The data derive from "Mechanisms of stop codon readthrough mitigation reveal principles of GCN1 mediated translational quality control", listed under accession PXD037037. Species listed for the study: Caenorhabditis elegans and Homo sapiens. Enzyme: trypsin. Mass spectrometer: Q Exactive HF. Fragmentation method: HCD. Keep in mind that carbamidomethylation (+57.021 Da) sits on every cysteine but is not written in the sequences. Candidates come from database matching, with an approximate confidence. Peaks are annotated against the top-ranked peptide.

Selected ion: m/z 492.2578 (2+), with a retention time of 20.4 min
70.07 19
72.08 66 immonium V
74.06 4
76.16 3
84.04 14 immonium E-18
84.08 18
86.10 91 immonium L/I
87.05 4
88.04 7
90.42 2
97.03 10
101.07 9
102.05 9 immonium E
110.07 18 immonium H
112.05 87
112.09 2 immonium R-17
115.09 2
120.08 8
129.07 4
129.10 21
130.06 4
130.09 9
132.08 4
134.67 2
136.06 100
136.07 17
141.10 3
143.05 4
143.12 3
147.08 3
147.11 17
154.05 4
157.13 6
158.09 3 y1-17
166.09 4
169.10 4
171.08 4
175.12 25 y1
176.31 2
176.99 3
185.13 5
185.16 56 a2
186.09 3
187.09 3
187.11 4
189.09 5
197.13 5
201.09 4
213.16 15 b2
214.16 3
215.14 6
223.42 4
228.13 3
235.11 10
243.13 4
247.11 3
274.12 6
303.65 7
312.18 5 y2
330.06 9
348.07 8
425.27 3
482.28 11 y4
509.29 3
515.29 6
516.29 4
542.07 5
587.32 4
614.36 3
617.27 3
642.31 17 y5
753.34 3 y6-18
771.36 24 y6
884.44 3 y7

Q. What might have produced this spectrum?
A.
1) VLECGIHR 0.99